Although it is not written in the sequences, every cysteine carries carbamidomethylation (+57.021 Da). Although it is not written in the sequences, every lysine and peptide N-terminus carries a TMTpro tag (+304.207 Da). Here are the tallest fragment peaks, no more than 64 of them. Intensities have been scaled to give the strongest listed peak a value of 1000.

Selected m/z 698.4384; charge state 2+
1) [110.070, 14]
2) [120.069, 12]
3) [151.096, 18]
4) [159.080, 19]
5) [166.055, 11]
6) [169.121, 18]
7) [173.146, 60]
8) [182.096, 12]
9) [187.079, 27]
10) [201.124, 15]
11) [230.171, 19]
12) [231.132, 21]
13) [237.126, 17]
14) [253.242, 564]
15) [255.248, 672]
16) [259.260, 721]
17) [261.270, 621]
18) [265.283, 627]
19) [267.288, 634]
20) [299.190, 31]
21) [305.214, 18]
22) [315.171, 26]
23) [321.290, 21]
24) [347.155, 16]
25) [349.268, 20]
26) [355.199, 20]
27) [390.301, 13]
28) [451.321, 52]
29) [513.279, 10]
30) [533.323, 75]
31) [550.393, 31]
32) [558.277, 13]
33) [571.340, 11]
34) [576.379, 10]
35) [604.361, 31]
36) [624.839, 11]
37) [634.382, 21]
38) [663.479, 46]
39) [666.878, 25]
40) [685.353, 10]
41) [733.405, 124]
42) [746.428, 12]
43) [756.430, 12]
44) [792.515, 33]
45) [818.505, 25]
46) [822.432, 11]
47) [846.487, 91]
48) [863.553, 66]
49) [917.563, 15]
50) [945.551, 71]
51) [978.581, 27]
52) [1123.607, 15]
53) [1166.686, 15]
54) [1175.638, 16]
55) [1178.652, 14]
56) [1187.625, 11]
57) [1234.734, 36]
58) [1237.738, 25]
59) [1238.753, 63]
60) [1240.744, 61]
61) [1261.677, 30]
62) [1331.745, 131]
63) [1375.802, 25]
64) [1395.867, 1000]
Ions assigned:
- y1+, 451.321
- y2+, 550.393
- y3+, 663.479
- y4+, 792.515
- y5+, 863.553
- y6+, 978.581
- b2+, 533.323
- b3+, 604.361
- b4+, 733.405
- b5+, 846.487
- b6+, 945.551
- a1+, 390.301
- a6+, 917.563
- prec+, 1395.867
- tag ion, 305.214
ID: LDAELVK
Reliability: strong, 90%
Close rivals: nothing close
Modified residues: only the fixed ones
Precursor mass error: -0.5 ppm
Intensity explained: 26%
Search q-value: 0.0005
Precursor neutral mass: 1394.862 Da

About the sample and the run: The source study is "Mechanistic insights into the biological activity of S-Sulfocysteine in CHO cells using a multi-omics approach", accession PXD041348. Sample: Cricetulus griseus. Sample conditions: run type: fraction series; strain: CHO-K1 GS; material: cells; extract: tryptic peptides, high pH reversed-phase fraction; fraction: fraction 2. Proteolytic enzyme: trypsin. Instrument used: timsTOF Pro.